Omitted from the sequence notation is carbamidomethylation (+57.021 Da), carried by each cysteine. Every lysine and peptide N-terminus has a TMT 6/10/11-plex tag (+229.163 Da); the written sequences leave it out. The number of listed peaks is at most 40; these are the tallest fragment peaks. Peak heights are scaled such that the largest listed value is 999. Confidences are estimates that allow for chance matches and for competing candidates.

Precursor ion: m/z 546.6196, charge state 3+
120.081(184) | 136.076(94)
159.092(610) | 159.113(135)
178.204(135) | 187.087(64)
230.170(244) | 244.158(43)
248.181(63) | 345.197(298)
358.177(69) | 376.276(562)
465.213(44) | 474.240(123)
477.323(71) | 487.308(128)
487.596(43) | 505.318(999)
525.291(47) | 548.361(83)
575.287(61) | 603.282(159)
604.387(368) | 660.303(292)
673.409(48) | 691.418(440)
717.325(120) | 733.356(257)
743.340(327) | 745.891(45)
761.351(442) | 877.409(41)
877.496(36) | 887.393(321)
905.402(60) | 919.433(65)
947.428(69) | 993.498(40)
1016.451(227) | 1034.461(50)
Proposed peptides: {"N(deam)EEGTWSVEK": 0.99}
PTMs: deamidation on N1 | Elemental formula: C66[13C]8H114N14[15N]2O25 | Error: +1.2 ppm | Share of listed intensity explained: 78% | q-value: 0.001 | Taxon: Mus musculus | Residues the ladder does not order: none
Peaks accounted for: 159.092 imm. W, 230.170 cleaved tag, 244.158 y2-H2O²⁺, 345.197 b1, 376.276 y1, 474.240 b2, 487.308 y2-H2O, 505.318 y2, 575.287 a3, 603.282 b3, 604.387 y3, 660.303 b4, 673.409 y4-H2O, 691.418 y4, 733.356 a5, 743.340 b5-H2O, 761.351 b5, 877.496 y5, 919.433 a6, 947.428 b6, 1016.451 b7-H2O, 1034.461 b7

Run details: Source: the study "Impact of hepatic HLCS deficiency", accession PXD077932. Sample species: Mus musculus. Conditions of this sample: run type: fraction series; material: liver; genotype: Hlcs floxed; time: 24 h fasted; tmt mix: eGFP-injected control and iCre-injected Hlcs liver knockout; fraction: 20. Protease for the digest: trypsin. Fragmentation by HCD; spectra measured on Orbitrap Fusion Lumos.